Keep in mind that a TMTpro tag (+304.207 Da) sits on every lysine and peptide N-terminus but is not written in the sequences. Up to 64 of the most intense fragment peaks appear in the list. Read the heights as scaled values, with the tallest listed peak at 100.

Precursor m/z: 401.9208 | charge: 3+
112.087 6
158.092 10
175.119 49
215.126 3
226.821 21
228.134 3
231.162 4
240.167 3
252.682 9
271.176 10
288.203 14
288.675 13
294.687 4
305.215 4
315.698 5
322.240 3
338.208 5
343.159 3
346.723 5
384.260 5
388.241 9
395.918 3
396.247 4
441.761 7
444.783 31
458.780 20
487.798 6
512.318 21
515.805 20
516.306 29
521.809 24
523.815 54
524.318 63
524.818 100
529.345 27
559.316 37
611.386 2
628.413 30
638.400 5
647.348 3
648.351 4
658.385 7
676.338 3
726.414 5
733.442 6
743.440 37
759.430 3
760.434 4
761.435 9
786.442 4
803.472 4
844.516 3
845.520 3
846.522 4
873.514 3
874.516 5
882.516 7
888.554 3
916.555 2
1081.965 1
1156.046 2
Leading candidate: RDVQLLR
Probability correct: 0.60
Also possible: RDVQILR, 0.35
The sequence fits with Ile and with Leu.
Measured neutral mass: 1202.741 Da
Fragment annotation (best match):
m/z 175.119: y1
m/z 559.316: b2-NH3
m/z 743.440: y6
m/z 628.413: y5
m/z 529.345: y4
m/z 512.318: y4-NH3
m/z 458.780: b5²⁺
m/z 288.203: y2
m/z 288.675: b2²⁺
m/z 271.176: y2-NH3
m/z 158.092: y1-NH3
m/z 658.385: b3-NH3
m/z 112.087: imm(R-NH3)
m/z 338.208: b3²⁺
m/z 726.414: y6-NH3
m/z 384.260: y3-NH3
m/z 231.162: b1²⁺
m/z 786.442: b4-NH3
m/z 396.247: precursor-NH3³⁺
m/z 305.215: cleaved tag
m/z 803.472: b4
m/z 888.554: a5
m/z 395.918: precursor-H2O³⁺
m/z 343.159: int. DVQ
m/z 611.386: y5-NH3
m/z 916.555: b5

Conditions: Protease: trypsin. Analysis was carried out on Orbitrap Fusion Lumos.